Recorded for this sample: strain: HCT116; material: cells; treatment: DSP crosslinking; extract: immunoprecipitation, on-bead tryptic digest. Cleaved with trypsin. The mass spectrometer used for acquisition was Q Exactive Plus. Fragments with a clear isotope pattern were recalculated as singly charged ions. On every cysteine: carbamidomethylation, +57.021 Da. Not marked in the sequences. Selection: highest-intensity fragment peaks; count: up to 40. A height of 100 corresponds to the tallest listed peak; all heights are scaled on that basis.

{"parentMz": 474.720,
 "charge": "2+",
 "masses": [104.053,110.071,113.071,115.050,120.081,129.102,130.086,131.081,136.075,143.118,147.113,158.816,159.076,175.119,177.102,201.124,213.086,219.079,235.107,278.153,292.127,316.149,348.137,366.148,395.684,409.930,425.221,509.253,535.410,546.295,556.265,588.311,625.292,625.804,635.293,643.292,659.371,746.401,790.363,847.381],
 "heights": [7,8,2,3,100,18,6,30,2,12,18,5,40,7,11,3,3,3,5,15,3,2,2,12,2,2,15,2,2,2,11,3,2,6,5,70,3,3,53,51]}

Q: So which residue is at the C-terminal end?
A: It is lysine (K).

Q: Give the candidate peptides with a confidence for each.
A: TGFSMFMK
Probability: 0.99
Other contenders: -

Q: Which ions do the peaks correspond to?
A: 104.053 = immonium M | 120.081 = immonium F | 129.102 = y1-H2O | 130.086 = y1-NH3 | 131.081 = a2 | 147.113 = y1 | 159.076 = b2 | 219.079 = internal SM | 235.107 = internal FS | 278.153 = y2 | 292.127 = internal GFS | 348.137 = internal FSM-H2O | 366.148 = internal FSM | 395.684 = y6++ | 425.221 = y3 | 556.265 = y4 | 643.292 = y5 | 790.363 = y6 | 847.381 = y7

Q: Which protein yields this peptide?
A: Sec1 family domain-containing protein 2 (SCFD2, Q8WU76), residues 607 to 614.

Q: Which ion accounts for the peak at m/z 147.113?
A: The ion at m/z 147.113 is y1, corresponding to the last residue (K), charge 1+.

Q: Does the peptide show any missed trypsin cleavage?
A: No missed sites.

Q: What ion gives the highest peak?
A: The peak at m/z 120.081 is immonium F: the immonium ion of phenylalanine.